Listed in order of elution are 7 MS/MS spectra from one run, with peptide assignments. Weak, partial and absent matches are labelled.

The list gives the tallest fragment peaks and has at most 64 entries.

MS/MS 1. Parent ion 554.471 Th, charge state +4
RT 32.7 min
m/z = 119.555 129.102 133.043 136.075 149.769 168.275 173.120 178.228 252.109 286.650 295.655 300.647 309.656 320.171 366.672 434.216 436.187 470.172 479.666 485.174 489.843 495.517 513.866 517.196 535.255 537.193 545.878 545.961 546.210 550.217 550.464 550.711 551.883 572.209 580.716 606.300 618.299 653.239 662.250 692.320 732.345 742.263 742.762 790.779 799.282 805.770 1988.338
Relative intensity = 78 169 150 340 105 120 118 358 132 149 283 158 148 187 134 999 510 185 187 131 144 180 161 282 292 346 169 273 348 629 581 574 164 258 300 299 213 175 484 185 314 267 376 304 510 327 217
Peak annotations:
mz,ion
129.102,y1-H2O
133.043,imm. C(cam)
136.075,imm. Y
300.647,b5-H2O(2+)
309.656,b5(2+)
320.171,b2
366.672,b6(2+)
434.216,b3
436.187,y3
535.255,y4
550.217,p-NH3(4+)
550.464,p-NH3(4+) iso1
550.711,p-NH3(4+) iso2
572.209,y10-NH3(2+)
580.716,y10(2+)
606.300,y5
618.299,b5
653.239,y11-H2O(2+)
662.250,y11(2+)
732.345,b6
742.263,y12(2+)
742.762,y12(2+) iso1
790.779,y13-NH3(2+)
799.282,y13(2+)
Interpretation: YRNPSNC(cam)YGEESNAVC(cam)EK plus a potassium ion in place of a proton (+37.956 Da), site not determined (90%)

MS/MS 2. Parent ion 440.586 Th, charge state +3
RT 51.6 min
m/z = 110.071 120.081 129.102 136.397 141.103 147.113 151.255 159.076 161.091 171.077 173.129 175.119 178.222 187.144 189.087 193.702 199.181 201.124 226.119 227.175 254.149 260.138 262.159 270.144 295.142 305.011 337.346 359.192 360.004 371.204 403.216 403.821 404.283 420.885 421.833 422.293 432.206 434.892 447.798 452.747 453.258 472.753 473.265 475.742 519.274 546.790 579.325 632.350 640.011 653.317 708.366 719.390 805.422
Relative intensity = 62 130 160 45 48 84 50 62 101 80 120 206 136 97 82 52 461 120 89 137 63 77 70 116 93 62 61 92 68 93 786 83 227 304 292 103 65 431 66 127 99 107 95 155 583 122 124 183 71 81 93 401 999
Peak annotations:
mz,ion
120.081,imm. F
175.119,y1
199.181,a2
227.175,b2
403.216,y6(2+)
452.747,y7(2+)
546.790,y9(2+)
579.325,y4
708.366,y5
805.422,y6
Interpretation: LLTSVPEEKFR selected as M+1 (99%)
Modified residues: none

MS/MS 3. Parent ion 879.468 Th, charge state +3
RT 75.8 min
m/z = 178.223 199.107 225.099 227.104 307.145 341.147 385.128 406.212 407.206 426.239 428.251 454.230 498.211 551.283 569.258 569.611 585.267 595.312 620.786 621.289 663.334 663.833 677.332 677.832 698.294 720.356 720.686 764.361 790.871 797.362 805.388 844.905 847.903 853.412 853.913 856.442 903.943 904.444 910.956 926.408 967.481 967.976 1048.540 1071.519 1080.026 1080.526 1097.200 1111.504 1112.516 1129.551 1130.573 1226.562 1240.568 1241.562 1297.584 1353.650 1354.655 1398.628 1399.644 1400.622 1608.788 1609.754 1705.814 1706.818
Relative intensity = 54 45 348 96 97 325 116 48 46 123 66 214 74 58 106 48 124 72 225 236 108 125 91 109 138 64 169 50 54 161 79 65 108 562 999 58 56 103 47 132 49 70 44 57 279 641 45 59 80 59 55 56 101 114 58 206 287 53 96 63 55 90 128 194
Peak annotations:
mz,ion
698.294,y5
Interpretation: IC(cam)LQWLKRIQNVSVLSTC(cam)DFR (30%) or none of these (70%)

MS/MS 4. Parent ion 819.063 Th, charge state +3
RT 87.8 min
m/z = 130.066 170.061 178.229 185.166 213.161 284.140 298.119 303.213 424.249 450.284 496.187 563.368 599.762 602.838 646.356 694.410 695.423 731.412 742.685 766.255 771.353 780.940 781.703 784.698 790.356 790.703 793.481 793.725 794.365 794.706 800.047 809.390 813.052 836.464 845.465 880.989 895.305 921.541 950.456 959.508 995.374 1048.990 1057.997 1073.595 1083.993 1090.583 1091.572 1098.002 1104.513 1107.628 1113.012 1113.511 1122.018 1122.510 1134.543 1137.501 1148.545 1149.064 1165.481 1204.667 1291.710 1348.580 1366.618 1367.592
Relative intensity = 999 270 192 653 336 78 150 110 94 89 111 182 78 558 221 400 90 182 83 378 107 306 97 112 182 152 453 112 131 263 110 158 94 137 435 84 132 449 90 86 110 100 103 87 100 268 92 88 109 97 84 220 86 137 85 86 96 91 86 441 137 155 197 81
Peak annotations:
mz,ion
185.166,a2
213.161,b2
284.140,int(PW)
303.213,y2
450.284,y3
563.368,y4
602.838,y9(2+)
646.356,y10(2+)
694.410,y5
731.412,y12(2+)
766.255,b7
780.940,y13(2+)
793.481,y6
813.052,p-H2O(3+)
836.464,y14-H2O(2+)
845.465,y14(2+)
880.989,y15(2+)
895.305,b8
921.541,y7
1048.990,y18-NH3(2+)
1090.583,y8-NH3
1107.628,y8
1113.012,y19-H2O(2+)
1113.511,y19-NH3(2+)
1122.018,y19(2+)
1122.510,y19(2+) iso1
1204.667,y9
1291.710,y10
1348.580,b13
Interpretation: IVEGQDAEVGLSPWQVMLFRK plus an iron(III) ion in place of three protons (+52.911 Da), site not determined (90%)

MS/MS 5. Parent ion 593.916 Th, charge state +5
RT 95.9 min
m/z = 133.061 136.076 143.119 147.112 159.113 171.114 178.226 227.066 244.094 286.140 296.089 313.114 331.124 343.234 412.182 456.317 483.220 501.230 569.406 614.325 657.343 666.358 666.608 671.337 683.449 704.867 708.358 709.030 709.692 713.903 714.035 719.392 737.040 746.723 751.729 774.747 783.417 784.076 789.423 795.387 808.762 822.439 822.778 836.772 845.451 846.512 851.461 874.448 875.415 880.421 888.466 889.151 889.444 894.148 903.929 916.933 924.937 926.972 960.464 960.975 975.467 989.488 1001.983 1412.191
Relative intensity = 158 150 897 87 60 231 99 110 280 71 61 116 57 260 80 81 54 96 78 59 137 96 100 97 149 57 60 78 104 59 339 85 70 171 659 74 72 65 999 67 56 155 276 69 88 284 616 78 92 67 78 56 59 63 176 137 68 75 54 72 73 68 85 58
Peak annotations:
mz,ion
136.076,imm. Y
143.119,a2
147.112,y1
171.114,b2
244.094,int(DQ)
286.140,b3
313.114,int(DQS-H2O)
331.124,int(DQS)
343.234,y3
456.317,y4
483.220,b5-H2O
501.230,b5
569.406,y5
683.449,y6
714.035,y19(3+)
751.729,y20(3+)
789.423,y21(3+)
822.439,y22(3+)
822.778,y22(3+) iso1
846.512,y7
851.461,y23(3+)
880.421,b16-H2O(2+)
889.444,b16(2+)
894.148,y24(3+)
924.937,b17(2+)
926.972,y17(2+)
960.464,b18(2+)
1001.983,b19-H2O(2+)
Interpretation: AVDQSVLLMRPEAELSAATVYNLLPVK plus a calcium ion in place of two protons (+37.947 Da), site not determined (90%)

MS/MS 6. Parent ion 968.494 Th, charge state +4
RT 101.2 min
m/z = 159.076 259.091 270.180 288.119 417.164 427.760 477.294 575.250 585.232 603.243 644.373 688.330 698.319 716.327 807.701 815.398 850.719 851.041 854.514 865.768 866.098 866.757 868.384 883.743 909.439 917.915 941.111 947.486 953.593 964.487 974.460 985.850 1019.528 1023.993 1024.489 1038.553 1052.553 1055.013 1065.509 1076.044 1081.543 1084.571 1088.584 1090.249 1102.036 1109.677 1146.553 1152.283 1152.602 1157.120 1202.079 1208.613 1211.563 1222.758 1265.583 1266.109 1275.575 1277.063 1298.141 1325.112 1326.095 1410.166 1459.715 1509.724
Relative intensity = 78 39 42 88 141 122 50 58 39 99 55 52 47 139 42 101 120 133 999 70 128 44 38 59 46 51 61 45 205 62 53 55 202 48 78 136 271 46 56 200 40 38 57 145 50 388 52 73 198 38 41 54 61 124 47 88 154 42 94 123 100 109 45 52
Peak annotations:
mz,ion
159.076,b2
259.091,int(EE)
270.180,int(VLG)
288.119,b3
417.164,b4
427.760,y8(2+)
477.294,y9(2+)
575.250,a5
585.232,b5-H2O
603.243,b5
644.373,y6
688.330,a6
698.319,b6-H2O
716.327,b6
815.398,b7
854.514,y8
953.593,y9
985.850,y27(3+)
1019.528,y28(3+)
1038.553,y19(2+)
1052.553,y29(3+)
1090.249,y30(3+)
1109.677,y11
1152.283,y31(3+)
1222.758,y12
1275.575,b22(2+)
1325.112,b23(2+)
1410.166,b25(2+)
1459.715,b26(2+)
Interpretation: TGEEWLVTVQDTEAHVPDVYEEVLGVVPITTLGPR and a sodium ion in place of a proton (+21.982 Da), position not fixed by the fragments (40%) or none of these (60%)

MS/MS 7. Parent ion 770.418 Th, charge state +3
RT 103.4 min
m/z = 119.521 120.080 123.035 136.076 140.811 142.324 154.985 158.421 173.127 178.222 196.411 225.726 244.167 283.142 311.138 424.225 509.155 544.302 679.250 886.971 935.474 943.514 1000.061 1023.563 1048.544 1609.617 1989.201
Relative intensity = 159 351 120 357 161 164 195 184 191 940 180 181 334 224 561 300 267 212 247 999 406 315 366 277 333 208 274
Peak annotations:
mz,ion
120.080,imm. F
136.076,imm. Y
244.167,y2
283.142,a2
311.138,b2
424.225,b3
886.971,y16(2+)
943.514,y17(2+)
1000.061,y18(2+)
Interpretation: YFILPDSLPLDTLLVDVEPK plus a sodium ion in place of a proton (+21.982 Da), site not determined (40%) or none of these (60%)

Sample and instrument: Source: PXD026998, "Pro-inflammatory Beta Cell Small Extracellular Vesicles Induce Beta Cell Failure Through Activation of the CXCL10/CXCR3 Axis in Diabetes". The sample is from Mus musculus. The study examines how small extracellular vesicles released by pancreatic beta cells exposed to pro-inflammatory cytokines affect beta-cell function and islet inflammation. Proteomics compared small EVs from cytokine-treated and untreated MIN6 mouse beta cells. The sample: strain: MIN6; material: small extracellular vesicles from beta cells; treatment: pro-inflammatory cytokines. enzyme=trypsin. Fragmentation by HCD; spectra measured on Orbitrap Fusion Lumos.